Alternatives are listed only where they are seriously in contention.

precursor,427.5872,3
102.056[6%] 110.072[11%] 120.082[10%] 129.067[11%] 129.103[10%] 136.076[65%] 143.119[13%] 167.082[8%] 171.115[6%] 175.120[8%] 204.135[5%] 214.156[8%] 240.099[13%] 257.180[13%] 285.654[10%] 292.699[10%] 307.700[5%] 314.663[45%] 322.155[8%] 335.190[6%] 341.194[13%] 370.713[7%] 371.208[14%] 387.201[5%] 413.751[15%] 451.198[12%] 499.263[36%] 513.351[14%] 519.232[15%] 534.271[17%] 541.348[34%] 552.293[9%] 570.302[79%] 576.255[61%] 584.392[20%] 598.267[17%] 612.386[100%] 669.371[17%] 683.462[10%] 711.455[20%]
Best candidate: LRTGIAVAGTHGK
How sure: high
Mods: none
Elemental formula: C55H97N19O16
Theoretical neutral mass: 1279.7361 Da
Precursor mass error: +2.9 ppm
Intensity explained: 54%
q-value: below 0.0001
Protein match: UDP-N-acetylmuramate--L-alanine ligase (murC, A0A4P6HQM8)
Position in protein: 104-116
Observed mass: 1279.740 Da
Interpreted peaks:
102.056[6%][n/a] 110.072[11%][immonium H] 120.082[10%][n/a] 129.067[11%][internal AG] 129.103[10%][y1-H2O] 136.076[65%][n/a] 143.119[13%][internal GI-CO] 167.082[8%][n/a] 171.115[6%][internal GI] 175.120[8%][n/a] 204.135[5%][y2] 214.156[8%][n/a] 240.099[13%][n/a] 257.180[13%][n/a] 285.654[10%][y6 2+] 292.699[10%][n/a] 307.700[5%][n/a] 314.663[45%][n/a] 322.155[8%][n/a] 335.190[6%][y7 2+] 341.194[13%][y3] 370.713[7%][n/a] 371.208[14%][n/a] 387.201[5%][n/a] 413.751[15%][n/a] 451.198[12%][n/a] 499.263[36%][y5] 513.351[14%][a5] 519.232[15%][n/a] 534.271[17%][n/a] 541.348[34%][b5] 552.293[9%][y6-H2O] 570.302[79%][y6] 576.255[61%][n/a] 584.392[20%][a6] 598.267[17%][n/a] 612.386[100%][b6] 669.371[17%][y7] 683.462[10%][a7] 711.455[20%][b7]

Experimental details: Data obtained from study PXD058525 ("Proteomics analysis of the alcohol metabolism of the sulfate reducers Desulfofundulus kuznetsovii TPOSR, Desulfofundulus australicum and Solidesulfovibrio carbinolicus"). The sample: material: cells; genotype: wild type; treatment: electron donor: ethanol; dose: 20 mM; medium: sulfate basal medium with cobalt and vitamin B12; time: mid-exponential phase. The proteins underwent trypsin digestion. Setup: Orbitrap Exploris 480, HCD.